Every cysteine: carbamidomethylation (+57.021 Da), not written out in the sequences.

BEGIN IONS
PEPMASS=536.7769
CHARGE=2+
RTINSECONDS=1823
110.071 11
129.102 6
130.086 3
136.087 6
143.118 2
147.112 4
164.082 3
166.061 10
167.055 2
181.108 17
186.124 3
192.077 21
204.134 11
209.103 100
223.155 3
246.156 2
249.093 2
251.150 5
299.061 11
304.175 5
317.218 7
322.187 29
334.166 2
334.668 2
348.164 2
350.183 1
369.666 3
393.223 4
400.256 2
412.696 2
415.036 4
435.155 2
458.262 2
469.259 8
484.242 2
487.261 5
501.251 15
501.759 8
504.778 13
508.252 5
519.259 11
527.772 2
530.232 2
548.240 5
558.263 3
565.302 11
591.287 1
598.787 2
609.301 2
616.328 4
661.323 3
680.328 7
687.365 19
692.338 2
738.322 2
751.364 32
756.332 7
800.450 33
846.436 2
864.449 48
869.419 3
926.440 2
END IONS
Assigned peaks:
mz,ion
147.112,y1
204.134,y2
317.218,y3
565.302,y5
680.328,y6
751.364,y7
864.449,y8
209.103,b2
322.187,b3
393.223,b4
508.252,b5
609.301,b6
756.332,b7
869.419,b8
926.440,b9
129.102,y1-H2O
130.086,y1-NH3
186.124,y2-H2O
400.256,y4-CH4SO
616.328,y6-CH4SO
687.365,y7-CH4SO
800.450,y8-CH4SO
846.436,y8-H2O
304.175,b3-H2O
591.287,b6-H2O
692.338,b7-CH4SO
738.322,b7-H2O
369.666,b7-H2O²⁺
181.108,a2
504.778,prec-CH4SO²⁺
527.772,prec-H2O²⁺
223.155,HL-CO internal
251.150,HL internal
435.155,ADTM(+15.99) internal
110.071,imm. H
Possible sequences:
  AHLADTM(+15.99)IGK (confident, 99%)
Mods: oxidation on M7
Chemical formula: C45H77N13O15S
Calculated monoisotopic mass: 1071.5383 Da
Share of listed intensity explained: 75%
Bond coverage: 8 of 9
Protein: Spindlin-1 (SPIN1, Q9Y657)
Neutral mass: 1071.539 Da

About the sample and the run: Sample from Homo sapiens. Fragmentation was done with HCD.